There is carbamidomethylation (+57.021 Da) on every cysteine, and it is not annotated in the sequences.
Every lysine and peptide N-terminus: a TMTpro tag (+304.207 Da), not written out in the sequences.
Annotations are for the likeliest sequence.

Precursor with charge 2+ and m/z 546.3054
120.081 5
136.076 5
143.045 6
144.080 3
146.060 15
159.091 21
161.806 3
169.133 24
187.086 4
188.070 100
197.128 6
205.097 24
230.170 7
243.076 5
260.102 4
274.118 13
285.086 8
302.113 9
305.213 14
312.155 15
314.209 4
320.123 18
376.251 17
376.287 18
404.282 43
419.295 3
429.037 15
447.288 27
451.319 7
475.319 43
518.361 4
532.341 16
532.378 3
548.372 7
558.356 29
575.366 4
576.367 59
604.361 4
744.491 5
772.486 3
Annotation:
- b(3), 576.367
- b(2), 475.319
- b(1), 404.282
- b(3)-H2O, 558.356
- y(1), 205.097
- int(PV-CO), 169.133
- immonium W, 159.091
- a(1), 376.287
- y(2), 320.123
- int(PVD), 312.155
- whole tag, 305.213
- y(2)-H2O, 302.113
- a(3), 548.372
- int(PV), 197.128
- a(5), 744.491
- y(1)-H2O, 187.086
- b(5), 772.486
Top candidate: VATPVDW
Confidence: high, 98%
Formula: C45[13C]7H79N9[15N]2O14
Intensity explained: 55%
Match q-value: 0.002
Taxon: Homo sapiens

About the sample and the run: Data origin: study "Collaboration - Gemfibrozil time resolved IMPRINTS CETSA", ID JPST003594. The sample was prepared from Homo sapiens. The sample: strain: PC3; fraction: 8. Proteolytic enzyme: trypsin. Which instrument and fragmentation? Q Exactive and HCD.